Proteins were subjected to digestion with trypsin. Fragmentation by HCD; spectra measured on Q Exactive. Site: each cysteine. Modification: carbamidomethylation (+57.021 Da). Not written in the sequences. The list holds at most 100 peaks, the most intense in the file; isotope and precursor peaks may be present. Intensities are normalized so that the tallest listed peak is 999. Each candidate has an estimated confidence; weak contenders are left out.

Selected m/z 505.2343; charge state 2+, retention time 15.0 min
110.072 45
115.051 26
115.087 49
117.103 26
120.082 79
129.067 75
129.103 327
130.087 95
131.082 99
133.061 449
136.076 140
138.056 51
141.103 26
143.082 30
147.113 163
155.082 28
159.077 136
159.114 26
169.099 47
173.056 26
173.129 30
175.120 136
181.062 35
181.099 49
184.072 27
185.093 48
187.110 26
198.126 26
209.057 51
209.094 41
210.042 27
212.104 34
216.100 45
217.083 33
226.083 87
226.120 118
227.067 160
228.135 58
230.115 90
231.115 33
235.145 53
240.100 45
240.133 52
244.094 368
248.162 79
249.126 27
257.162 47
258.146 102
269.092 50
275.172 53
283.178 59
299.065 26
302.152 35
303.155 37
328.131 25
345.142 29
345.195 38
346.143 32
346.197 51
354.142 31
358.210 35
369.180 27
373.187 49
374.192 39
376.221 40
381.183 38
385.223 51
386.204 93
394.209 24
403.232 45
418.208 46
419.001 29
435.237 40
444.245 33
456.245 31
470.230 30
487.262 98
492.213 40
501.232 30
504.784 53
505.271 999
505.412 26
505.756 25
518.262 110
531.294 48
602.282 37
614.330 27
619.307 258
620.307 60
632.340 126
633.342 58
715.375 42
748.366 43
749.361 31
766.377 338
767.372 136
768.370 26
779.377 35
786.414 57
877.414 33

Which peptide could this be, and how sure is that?
DQFTDQQK
Posterior probability: 99%

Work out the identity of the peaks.
120.08 imm. F; 129.10 y1-H2O; 130.09 y1-NH3; 147.11 y1; 216.10 a2; 226.08 b2-H2O; 227.07 b2-NH3; 244.09 b2; 257.16 y2-H2O; 258.15 y2-NH3; 275.17 y2; 345.14 internal TDQ; 385.22 y3-H2O; 386.20 y3-NH3; 403.23 y3; 492.21 b4; 501.23 y4-NH3; 518.26 y4; 602.28 y5-NH3; 619.31 y5; 620.31 y5 isotope; 748.37 y6-H2O; 766.38 y6; 877.41 y7-NH3